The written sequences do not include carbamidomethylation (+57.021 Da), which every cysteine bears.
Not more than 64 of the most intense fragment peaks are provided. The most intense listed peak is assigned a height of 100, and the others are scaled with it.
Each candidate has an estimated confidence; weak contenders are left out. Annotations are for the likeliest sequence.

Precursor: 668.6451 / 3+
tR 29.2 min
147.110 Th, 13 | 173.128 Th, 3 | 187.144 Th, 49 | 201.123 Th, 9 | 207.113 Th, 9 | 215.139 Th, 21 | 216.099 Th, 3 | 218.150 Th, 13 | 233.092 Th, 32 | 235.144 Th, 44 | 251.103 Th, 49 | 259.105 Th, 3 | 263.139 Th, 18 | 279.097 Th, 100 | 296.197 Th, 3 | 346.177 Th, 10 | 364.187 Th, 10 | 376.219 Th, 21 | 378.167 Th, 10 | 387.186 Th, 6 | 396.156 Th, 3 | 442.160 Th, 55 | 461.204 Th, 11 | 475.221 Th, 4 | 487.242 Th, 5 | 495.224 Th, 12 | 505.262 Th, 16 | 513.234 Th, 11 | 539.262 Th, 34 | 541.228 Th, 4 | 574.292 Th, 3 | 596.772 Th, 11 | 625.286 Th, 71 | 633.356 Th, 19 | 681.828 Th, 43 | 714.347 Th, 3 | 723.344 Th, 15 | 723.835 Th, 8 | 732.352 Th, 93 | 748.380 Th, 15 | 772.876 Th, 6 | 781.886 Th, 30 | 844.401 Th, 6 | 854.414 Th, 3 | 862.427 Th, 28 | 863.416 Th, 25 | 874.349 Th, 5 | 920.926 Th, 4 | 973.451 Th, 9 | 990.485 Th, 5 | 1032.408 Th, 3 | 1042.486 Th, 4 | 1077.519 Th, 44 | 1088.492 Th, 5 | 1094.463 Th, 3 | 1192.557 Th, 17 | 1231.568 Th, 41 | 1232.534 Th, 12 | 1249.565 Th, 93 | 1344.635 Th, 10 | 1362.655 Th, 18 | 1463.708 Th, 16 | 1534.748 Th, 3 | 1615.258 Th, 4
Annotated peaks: 218.150 is y2, 376.219 is y4, 505.262 is y5, 633.356 is y6, 748.380 is y7, 862.427 is y8, 990.485 is y9, 1077.519 is y10, 539.262 is y10++, 596.772 is y11++, 1249.565 is y12, 625.286 is y12++, 1362.655 is y13, 681.828 is y13++, 1463.708 is y14, 732.352 is y14++, 781.886 is y15++, 863.416 is y16++, 920.926 is y17++, 279.097 is b2, 442.160 is b3, 541.228 is b4, 201.123 is y2-NH3, 973.451 is y9-NH3, 1232.534 is y12-NH3, 1344.635 is y13-H2O, 723.344 is y14-H2O++, 723.835 is y14-NH3++, 772.876 is y15-H2O++, 854.414 is y16-H2O++, 251.103 is a2, 513.234 is a4, 187.144 is internal TL-CO, 215.139 is internal TL, 216.099 is internal SQ, 235.144 is internal YV-CO, 263.139 is internal YV, 346.177 is internal YVT-H2O, 364.187 is internal YVT, 378.167 is internal DYV, 387.186 is internal TLGD
Leading candidate: YDYVTLGDSQNDKEGTAK, probability 99%
Elemental formula: C85H130N22O34
Precursor error: +0.7 ppm
Share of listed intensity explained: 85%
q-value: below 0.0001
From protein: ferroxidase (SMACR_08169, A0A8S8ZNX5)
Organism: Sordaria macrospora
Measured neutral mass: 2002.913 Da
Residues whose order the peaks leave open: G15-T16, A17-K18

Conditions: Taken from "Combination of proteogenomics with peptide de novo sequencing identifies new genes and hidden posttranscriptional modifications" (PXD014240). Sample species: Sordaria macrospora. Recorded for this sample: strain: R19027 (wild type); genotype: wild type; genome: PRJNA391581; material: mycelium; time: 7 days; medium: BMM liquid medium; method: trypsin digestion, pH 8. The digest was prepared with trypsin.